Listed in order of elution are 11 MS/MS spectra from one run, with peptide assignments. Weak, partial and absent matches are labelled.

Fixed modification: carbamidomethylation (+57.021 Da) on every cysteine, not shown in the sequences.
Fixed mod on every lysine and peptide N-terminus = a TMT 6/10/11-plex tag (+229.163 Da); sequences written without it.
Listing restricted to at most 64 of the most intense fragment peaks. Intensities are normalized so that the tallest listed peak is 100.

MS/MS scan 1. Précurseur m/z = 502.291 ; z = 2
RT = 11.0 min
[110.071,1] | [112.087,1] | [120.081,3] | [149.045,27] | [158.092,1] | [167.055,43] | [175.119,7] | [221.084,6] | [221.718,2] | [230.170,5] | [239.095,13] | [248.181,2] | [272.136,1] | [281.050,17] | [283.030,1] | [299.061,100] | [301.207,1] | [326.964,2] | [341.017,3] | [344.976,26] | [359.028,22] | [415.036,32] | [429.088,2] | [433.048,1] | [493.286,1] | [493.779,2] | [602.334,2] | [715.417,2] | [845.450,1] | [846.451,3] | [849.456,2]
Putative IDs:
- AAETLNR 75%
- anything else 25%
Annotated peaks:
[110.071,1] <n/a> | [112.087,1] <imm(R-17)> | [120.081,3] <n/a> | [149.045,27] <n/a> | [158.092,1] <y1-17> | [167.055,43] <n/a> | [175.119,7] <y1> | [221.084,6] <n/a> | [221.718,2] <n/a> | [230.170,5] <whole tag> | [239.095,13] <n/a> | [248.181,2] <n/a> | [272.136,1] <y2-17> | [281.050,17] <n/a> | [283.030,1] <n/a> | [299.061,100] <n/a> | [301.207,1] <b1> | [326.964,2] <n/a> | [341.017,3] <n/a> | [344.976,26] <n/a> | [359.028,22] <n/a> | [415.036,32] <n/a> | [429.088,2] <n/a> | [433.048,1] <n/a> | [493.286,1] <precursor-18^2+> | [493.779,2] <precursor-17^2+> | [602.334,2] <b4> | [715.417,2] <b5> | [845.450,1] <n/a> | [846.451,3] <n/a> | [849.456,2] <n/a>

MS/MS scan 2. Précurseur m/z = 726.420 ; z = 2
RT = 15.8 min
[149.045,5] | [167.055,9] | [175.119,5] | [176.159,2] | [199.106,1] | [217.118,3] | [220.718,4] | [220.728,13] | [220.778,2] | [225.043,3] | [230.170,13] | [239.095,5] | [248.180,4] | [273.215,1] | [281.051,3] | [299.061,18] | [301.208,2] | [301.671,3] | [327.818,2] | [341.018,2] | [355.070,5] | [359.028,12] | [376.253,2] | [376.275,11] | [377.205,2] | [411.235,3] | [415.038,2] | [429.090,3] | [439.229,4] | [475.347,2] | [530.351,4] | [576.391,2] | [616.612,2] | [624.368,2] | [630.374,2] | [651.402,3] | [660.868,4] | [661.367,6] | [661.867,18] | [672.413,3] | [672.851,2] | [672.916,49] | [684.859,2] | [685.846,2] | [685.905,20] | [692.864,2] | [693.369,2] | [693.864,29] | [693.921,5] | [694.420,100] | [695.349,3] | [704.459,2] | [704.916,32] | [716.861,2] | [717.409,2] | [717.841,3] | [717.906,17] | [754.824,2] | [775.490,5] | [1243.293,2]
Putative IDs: not identified

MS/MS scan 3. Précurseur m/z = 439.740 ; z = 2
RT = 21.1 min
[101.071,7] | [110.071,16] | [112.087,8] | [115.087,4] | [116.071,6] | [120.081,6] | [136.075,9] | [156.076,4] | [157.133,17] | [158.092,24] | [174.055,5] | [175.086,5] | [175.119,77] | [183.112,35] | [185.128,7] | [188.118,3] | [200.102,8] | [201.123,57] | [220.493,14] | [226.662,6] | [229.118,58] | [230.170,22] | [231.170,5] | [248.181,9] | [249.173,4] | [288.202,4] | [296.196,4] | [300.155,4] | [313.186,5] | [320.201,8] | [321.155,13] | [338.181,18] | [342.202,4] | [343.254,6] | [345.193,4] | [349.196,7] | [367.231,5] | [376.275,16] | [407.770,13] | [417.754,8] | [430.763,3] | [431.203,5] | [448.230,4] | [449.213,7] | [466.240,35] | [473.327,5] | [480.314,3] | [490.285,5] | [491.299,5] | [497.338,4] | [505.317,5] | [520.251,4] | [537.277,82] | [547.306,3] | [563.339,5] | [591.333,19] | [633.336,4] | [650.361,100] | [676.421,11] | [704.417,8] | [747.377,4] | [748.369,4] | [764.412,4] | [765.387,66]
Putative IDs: unassigned

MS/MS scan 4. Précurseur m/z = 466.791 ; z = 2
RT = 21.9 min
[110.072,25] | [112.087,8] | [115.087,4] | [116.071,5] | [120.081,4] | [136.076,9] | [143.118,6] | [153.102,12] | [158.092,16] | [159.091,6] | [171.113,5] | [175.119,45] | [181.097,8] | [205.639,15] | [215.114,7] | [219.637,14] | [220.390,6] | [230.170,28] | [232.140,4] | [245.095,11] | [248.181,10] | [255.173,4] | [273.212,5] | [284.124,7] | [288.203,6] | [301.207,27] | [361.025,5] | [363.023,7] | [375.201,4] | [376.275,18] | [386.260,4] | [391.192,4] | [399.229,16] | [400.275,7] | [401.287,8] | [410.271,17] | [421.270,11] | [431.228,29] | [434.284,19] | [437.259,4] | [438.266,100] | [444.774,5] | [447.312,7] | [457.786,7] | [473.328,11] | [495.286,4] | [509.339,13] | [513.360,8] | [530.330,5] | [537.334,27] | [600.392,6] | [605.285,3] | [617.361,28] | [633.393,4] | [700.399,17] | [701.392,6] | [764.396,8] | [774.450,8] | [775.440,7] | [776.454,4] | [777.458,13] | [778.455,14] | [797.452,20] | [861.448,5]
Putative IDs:
- GLLSTGR 60%
- anything else 40%
Annotated peaks:
[110.072,25] <n/a> | [112.087,8] <imm(R-17)> | [115.087,4] <n/a> | [116.071,5] <n/a> | [120.081,4] <n/a> | [136.076,9] <n/a> | [143.118,6] <n/a> | [153.102,12] <n/a> | [158.092,16] <y1-17> | [159.091,6] <n/a> | [171.113,5] <n/a> | [175.119,45] <y1> | [181.097,8] <n/a> | [205.639,15] <n/a> | [215.114,7] <y2-17> | [219.637,14] <n/a> | [220.390,6] <n/a> | [230.170,28] <whole tag> | [232.140,4] <y2> | [245.095,11] <n/a> | [248.181,10] <n/a> | [255.173,4] <n/a> | [273.212,5] <n/a> | [284.124,7] <n/a> | [288.203,6] <n/a> | [301.207,27] <n/a> | [361.025,5] <n/a> | [363.023,7] <n/a> | [375.201,4] <n/a> | [376.275,18] <n/a> | [386.260,4] <n/a> | [391.192,4] <n/a> | [399.229,16] <n/a> | [400.275,7] <b2> | [401.287,8] <n/a> | [410.271,17] <n/a> | [421.270,11] <n/a> | [431.228,29] <n/a> | [434.284,19] <n/a> | [437.259,4] <n/a> | [438.266,100] <n/a> | [444.774,5] <n/a> | [447.312,7] <n/a> | [457.786,7] <precursor-18^2+> | [473.328,11] <n/a> | [495.286,4] <n/a> | [509.339,13] <n/a> | [513.360,8] <b3> | [530.330,5] <n/a> | [537.334,27] <n/a> | [600.392,6] <b4> | [605.285,3] <n/a> | [617.361,28] <n/a> | [633.393,4] <n/a> | [700.399,17] <n/a> | [701.392,6] <n/a> | [764.396,8] <n/a> | [774.450,8] <n/a> | [775.440,7] <n/a> | [776.454,4] <n/a> | [777.458,13] <n/a> | [778.455,14] <n/a> | [797.452,20] <n/a> | [861.448,5] <n/a>
Likely also present: AHVPM[Oxidation]SEILR (3+, m/z 466.60): y2 288.203, y3 401.287, b2 438.266, y4 530.330, b3 537.334, y5 617.361, y6 764.396, y7 861.448

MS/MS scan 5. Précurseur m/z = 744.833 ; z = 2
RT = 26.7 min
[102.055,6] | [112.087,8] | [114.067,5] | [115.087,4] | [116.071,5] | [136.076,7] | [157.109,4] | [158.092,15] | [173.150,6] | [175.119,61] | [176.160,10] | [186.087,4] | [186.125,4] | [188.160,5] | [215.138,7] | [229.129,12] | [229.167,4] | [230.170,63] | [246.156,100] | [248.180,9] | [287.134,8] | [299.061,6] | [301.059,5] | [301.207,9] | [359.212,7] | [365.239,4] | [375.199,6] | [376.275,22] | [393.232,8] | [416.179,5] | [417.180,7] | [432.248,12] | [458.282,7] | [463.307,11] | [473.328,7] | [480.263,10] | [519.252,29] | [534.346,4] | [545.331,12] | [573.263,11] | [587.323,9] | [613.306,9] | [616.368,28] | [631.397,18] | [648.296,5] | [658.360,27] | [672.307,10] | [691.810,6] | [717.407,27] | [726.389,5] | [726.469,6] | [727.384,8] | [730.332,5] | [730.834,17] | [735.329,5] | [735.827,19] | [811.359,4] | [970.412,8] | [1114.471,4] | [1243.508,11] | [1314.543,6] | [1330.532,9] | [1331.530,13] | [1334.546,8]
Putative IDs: no confident match

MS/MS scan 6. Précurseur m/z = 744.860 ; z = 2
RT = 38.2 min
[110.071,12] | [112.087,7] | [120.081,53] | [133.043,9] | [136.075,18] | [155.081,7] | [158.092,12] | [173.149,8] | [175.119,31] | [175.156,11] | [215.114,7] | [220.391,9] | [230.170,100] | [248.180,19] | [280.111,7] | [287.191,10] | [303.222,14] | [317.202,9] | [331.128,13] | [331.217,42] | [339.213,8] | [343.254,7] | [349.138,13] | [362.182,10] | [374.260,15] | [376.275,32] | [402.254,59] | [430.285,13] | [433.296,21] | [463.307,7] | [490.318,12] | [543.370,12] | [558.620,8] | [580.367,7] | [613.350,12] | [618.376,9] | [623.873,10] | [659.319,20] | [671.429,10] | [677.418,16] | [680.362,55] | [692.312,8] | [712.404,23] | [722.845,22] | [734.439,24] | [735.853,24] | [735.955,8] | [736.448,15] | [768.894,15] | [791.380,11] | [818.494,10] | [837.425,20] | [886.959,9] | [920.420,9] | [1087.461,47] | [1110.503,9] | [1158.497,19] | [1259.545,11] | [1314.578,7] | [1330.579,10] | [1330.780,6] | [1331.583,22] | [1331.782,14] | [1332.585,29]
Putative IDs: not identified

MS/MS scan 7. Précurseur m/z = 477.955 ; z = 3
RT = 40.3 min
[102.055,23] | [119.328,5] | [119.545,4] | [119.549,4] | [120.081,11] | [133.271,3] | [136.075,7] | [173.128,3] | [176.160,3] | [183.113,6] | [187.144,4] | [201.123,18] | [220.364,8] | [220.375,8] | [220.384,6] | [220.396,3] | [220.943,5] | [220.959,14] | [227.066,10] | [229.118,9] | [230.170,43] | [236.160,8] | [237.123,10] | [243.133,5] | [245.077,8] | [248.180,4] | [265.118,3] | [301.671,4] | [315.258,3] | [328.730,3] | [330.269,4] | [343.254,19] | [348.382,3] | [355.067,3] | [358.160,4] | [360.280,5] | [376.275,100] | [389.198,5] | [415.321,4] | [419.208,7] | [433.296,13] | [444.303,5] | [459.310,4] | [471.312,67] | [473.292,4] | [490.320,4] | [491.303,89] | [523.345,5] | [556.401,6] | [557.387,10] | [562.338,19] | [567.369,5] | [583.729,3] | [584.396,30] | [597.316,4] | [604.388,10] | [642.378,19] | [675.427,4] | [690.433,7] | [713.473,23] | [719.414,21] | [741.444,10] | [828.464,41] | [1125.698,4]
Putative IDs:
- LQLEDLDK 98%
Modifications: only the fixed ones; Elemental formula: C58[13C]8H112N12[15N]2O20; Monoisotopic mass: 1430.8386 Da
Annotated peaks:
[102.055,23] <imm(E)> | [119.328,5] <n/a> | [119.545,4] <n/a> | [119.549,4] <n/a> | [120.081,11] <n/a> | [133.271,3] <n/a> | [136.075,7] <n/a> | [173.128,3] <n/a> | [176.160,3] <n/a> | [183.113,6] <n/a> | [187.144,4] <n/a> | [201.123,18] <internal DL-28> | [220.364,8] <n/a> | [220.375,8] <n/a> | [220.384,6] <n/a> | [220.396,3] <n/a> | [220.943,5] <n/a> | [220.959,14] <n/a> | [227.066,10] <internal ED-18> | [229.118,9] <internal DL> | [230.170,43] <whole tag> | [236.160,8] <n/a> | [237.123,10] <n/a> | [243.133,5] <internal LE> | [245.077,8] <internal ED> | [248.180,4] <n/a> | [265.118,3] <n/a> | [301.671,4] <n/a> | [315.258,3] <a1> | [328.730,3] <n/a> | [330.269,4] <n/a> | [343.254,19] <b1> | [348.382,3] <n/a> | [355.067,3] <n/a> | [358.160,4] <internal LED> | [360.280,5] <n/a> | [376.275,100] <y1> | [389.198,5] <n/a> | [415.321,4] <n/a> | [419.208,7] <n/a> | [433.296,13] <n/a> | [444.303,5] <n/a> | [459.310,4] <n/a> | [471.312,67] <b2> | [473.292,4] <y2-18> | [490.320,4] <n/a> | [491.303,89] <y2> | [523.345,5] <n/a> | [556.401,6] <a3> | [557.387,10] <n/a> | [562.338,19] <n/a> | [567.369,5] <b3-17> | [583.729,3] <n/a> | [584.396,30] <b3> | [597.316,4] <n/a> | [604.388,10] <y3> | [642.378,19] <n/a> | [675.427,4] <n/a> | [690.433,7] <n/a> | [713.473,23] <n/a> | [719.414,21] <y4> | [741.444,10] <n/a> | [828.464,41] <b5> | [1125.698,4] <n/a>

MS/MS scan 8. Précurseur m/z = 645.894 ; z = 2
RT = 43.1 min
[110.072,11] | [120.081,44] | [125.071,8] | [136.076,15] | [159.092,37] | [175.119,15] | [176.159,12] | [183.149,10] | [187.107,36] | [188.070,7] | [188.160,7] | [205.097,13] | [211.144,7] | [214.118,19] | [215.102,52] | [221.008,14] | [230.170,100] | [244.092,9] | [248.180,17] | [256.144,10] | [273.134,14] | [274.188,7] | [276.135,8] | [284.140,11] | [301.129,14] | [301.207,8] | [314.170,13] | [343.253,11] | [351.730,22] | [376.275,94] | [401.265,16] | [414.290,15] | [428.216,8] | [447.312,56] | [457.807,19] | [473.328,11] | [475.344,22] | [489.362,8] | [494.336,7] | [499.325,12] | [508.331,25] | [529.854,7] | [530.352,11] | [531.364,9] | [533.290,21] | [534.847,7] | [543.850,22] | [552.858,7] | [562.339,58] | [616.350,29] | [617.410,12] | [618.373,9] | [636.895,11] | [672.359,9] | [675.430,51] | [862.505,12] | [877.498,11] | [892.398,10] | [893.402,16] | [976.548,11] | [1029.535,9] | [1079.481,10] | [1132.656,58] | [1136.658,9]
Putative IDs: no confident match

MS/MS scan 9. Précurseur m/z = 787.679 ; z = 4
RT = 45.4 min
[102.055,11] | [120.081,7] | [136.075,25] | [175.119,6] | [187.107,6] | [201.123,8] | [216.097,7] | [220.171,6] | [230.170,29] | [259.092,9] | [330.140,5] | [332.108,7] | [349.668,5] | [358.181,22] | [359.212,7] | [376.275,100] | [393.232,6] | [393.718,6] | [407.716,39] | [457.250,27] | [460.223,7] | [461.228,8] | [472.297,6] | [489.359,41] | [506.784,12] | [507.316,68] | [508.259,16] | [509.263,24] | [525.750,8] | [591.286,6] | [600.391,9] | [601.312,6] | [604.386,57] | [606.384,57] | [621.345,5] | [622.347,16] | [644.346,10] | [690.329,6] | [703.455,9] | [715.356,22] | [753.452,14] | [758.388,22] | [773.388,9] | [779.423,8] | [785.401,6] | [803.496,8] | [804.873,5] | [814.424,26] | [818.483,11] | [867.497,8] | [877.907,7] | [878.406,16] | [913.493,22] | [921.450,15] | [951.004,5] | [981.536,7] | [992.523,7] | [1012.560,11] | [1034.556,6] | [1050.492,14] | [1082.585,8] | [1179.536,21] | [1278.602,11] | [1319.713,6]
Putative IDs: unassigned
Some peaks fit a peptide that may have been co-isolated: ELGDNYEEVTNNFVMK (3+, m/z 787.40): y1 376.275, b2 472.297, y2 507.316, y3 606.384, b4 644.346, y4 753.452, b5 758.388, y5 867.497, b6 921.450, y6 981.536, b7 1050.492, y7 1082.585, b8 1179.536, b9 1278.602

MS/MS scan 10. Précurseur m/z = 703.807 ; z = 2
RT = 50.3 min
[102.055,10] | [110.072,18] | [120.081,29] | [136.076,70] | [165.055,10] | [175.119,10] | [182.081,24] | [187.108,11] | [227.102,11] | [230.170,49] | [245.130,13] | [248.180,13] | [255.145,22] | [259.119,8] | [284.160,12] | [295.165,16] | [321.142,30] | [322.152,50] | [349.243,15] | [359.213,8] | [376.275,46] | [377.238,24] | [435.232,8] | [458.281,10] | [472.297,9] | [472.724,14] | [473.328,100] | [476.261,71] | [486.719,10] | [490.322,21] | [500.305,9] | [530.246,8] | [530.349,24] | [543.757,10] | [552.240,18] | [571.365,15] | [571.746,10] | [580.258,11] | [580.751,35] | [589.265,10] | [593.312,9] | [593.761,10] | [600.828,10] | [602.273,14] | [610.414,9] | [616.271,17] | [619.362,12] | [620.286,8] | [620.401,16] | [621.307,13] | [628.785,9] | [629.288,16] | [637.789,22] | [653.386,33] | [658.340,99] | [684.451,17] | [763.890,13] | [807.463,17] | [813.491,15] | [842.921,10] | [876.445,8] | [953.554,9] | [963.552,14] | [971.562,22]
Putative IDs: none found

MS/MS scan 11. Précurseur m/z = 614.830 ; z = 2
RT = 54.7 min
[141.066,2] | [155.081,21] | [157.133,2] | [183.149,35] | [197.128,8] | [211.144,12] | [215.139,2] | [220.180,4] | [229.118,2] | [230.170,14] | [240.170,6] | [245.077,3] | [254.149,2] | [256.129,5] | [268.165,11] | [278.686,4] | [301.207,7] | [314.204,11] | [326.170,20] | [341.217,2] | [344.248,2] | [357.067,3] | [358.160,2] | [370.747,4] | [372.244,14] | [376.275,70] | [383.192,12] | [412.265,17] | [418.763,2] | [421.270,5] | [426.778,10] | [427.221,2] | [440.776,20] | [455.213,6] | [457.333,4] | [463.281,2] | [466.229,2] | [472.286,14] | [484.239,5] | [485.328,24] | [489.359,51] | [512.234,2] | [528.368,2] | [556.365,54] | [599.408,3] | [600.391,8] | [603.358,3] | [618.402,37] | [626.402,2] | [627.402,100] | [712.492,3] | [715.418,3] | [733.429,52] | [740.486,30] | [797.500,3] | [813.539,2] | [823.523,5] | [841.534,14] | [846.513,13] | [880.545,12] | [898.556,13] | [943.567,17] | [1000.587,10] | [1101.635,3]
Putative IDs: unidentified
Some peaks fit a peptide that may have been co-isolated: AAIAALTGPLDELK (3+, m/z 614.38): b2 372.244, y1 376.275, b3 485.328, y2 489.359, b4 556.365, y3 618.402, b5 627.402, y4 733.429, b6 740.486, b7 841.534, y5 846.513, b8 898.556, y6 943.567, y7 1000.587, y8 1101.635

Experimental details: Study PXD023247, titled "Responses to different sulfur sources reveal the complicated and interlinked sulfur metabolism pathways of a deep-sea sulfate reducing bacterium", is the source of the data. The biological source of the sample is Oceanidesulfovibrio marinus. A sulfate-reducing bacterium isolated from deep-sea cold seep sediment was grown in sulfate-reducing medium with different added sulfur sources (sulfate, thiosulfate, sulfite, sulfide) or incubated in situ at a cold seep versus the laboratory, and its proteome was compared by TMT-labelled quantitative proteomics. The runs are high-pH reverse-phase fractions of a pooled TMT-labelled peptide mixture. Cells lysed by sonication in 8 M urea; reduced, alkylated, trypsin digested; TMT labelled, pooled; high-pH reverse-phase fractionation; nanoLC-MS/MS on Q Exactive Plus, NSI positive mode, data-dependent acquisition. Sample conditions: run type: fraction series; strain: CS1; material: cells. Digestion of the proteins employed trypsin. Instrument used: Q Exactive Plus. Fragmentation used: HCD.